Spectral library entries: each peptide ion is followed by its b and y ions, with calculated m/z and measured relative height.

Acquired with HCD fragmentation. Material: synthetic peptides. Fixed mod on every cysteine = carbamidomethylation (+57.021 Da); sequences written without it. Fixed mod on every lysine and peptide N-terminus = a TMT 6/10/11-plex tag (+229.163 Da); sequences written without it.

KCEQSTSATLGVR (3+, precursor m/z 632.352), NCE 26
(175.119, 63) y1
(294.218, 15) b1^2
(331.209, 6) y3
(374.233, 16) b2^2
(438.754, 71) b3^2
(444.293, 7) y4
(502.784, 58) b4^2
(545.341, 9) y5
(546.300, 38) b5^2
(596.823, 44) b6^2
(616.378, 12) y6
(640.339, 27) b7^2
(675.858, 26) b8^2
(703.410, 20) y7
(726.382, 48) b9^2
(782.924, 26) b10^2
(804.457, 21) y8
(811.435, 100) b11^2
(860.969, 58) b12^2
(891.489, 23) y9
(1019.548, 25) y10

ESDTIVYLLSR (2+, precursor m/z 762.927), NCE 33
(175.119, 61) y1
(262.151, 15) y2
(359.213, 54) b1
(375.235, 12) y3
(446.245, 12) b2
(488.319, 7) y4
(561.272, 100) b3
(651.382, 12) y5
(662.319, 23) b4
(750.451, 12) y6
(775.404, 57) b5
(863.535, 9) y7
(874.472, 67) b6
(964.583, 50) y8
(1037.535, 36) b7
(1079.609, 6) y9
(1150.619, 17) b8
(1166.642, 22) y10
(1263.703, 3) b9
(1350.735, 7) b10

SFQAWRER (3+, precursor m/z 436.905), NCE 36
(175.119, 88) y1
(230.635, 3) y3^2
(304.162, 32) y2
(317.202, 63) b1
(323.675, 8) y4^2
(359.193, 8) y5^2
(423.222, 9) y6^2
(460.263, 5) y3
(464.271, 100) b2
(496.757, 22) y7^2
(503.277, 20) b6^2
(567.798, 21) b7^2
(592.329, 61) b3
(646.342, 29) y4
(663.366, 34) b4
(717.379, 9) y5
(845.438, 4) y6
(849.446, 7) b5
(992.506, 1) y7

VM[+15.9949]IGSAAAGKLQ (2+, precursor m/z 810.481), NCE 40
(147.076, 4) y1
(260.160, 2) y2
(329.239, 100) b1
(476.274, 25) b2
(516.306, 2) y9^2
(589.358, 5) b3
(617.418, 12) y3
(646.380, 3) b4
(674.440, 39) y4
(680.905, 7) b10^2
(733.412, 6) b5
(737.447, 3) b11^2
(745.477, 29) y5
(804.449, 5) b6
(816.514, 20) y6
(875.486, 6) b7
(887.551, 17) y7
(946.523, 3) b8
(974.583, 9) y8
(1031.605, 28) y9
(1144.689, 10) y10

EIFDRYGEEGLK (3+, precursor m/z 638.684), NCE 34
(359.213, 30) b1
(376.276, 50) y1
(445.750, 30) b5^2
(472.297, 21) b2
(489.360, 13) y2
(527.282, 3) b6^2
(546.381, 60) y3
(555.793, 4) b7^2
(590.830, 100) y8^2
(619.365, 17) b3
(620.314, 30) b8^2
(648.343, 5) y9^2
(675.424, 39) y4
(684.835, 28) b9^2
(713.346, 8) b10^2
(721.878, 15) y10^2
(734.392, 51) b4
(769.888, 7) b11^2
(778.420, 35) y11^2
(804.466, 7) y5
(861.488, 19) y6
(1024.551, 13) y7

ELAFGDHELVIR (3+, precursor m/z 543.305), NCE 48
(175.119, 64) y1
(288.203, 15) y2
(359.213, 100) b1
(383.732, 4) y6^2
(387.271, 16) y3
(472.297, 82) b2
(500.258, 13) b7^2
(500.355, 44) y4
(543.334, 78) b3
(564.780, 5) b8^2
(629.398, 38) y5
(690.402, 15) b4
(747.424, 9) b5
(766.457, 15) y6
(862.451, 47) b6
(881.484, 2) y7
(938.505, 4) y8

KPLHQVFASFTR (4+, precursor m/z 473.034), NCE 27
(175.119, 6) y1
(276.167, 2) y2
(294.218, 3) b1^2
(312.213, 6) b4^3
(354.899, 93) b5^3
(364.690, 2) y6^2
(387.922, 34) b6^3
(399.286, 16) b3^2
(423.235, 4) y3
(436.945, 9) b7^3
(460.624, 3) b8^3
(467.816, 100) b4^2
(510.267, 20) y4
(531.845, 32) b5^2
(581.304, 25) y5
(581.379, 6) b6^2
(587.428, 1) b1
(728.373, 47) y6
(797.565, 1) b3
(827.441, 11) y7

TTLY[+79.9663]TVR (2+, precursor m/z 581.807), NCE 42
(175.119, 100) y1
(274.187, 13) y2
(331.218, 19) b1
(375.235, 9) y3
(432.266, 30) b2
(545.350, 56) b3
(618.265, 6) y4
(731.349, 7) y5
(788.379, 30) b4
(832.396, 14) y6
(889.427, 14) b5
(988.495, 9) b6

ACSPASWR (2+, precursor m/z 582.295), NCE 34
(175.119, 100) y1
(301.207, 39) b1
(308.664, 1) y5^2
(361.198, 16) y2
(432.195, 2) y7^2
(448.230, 8) y3
(461.238, 41) b2
(519.267, 5) y4
(548.270, 94) b3
(616.320, 36) y5
(645.323, 4) b4
(703.352, 21) y6
(716.360, 69) b5
(803.392, 74) b6
(863.383, 37) y7

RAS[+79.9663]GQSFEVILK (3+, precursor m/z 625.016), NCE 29
(193.639, 2) b1^2
(301.726, 3) y3^2
(312.657, 7) b3^2
(376.276, 97) y1
(386.271, 3) b1
(405.197, 27) b5^2
(448.713, 9) b6^2
(489.360, 100) y2
(522.247, 4) b7^2
(586.769, 92) b8^2
(596.861, 13) y8^2
(602.444, 74) y3
(636.303, 96) b9^2
(692.845, 31) b10^2
(701.512, 29) y4
(749.387, 8) b11^2
(830.555, 13) y5
(977.623, 6) y6
(1064.655, 5) y7
(1249.735, 3) y9

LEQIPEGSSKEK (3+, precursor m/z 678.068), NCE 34
(343.254, 25) b1
(376.276, 12) y1
(472.297, 25) b2
(547.335, 38) y6^2
(600.355, 38) b3
(660.382, 100) y8^2
(713.440, 38) b4
(716.924, 12) y9^2
(845.475, 12) y11^2
(939.535, 50) b6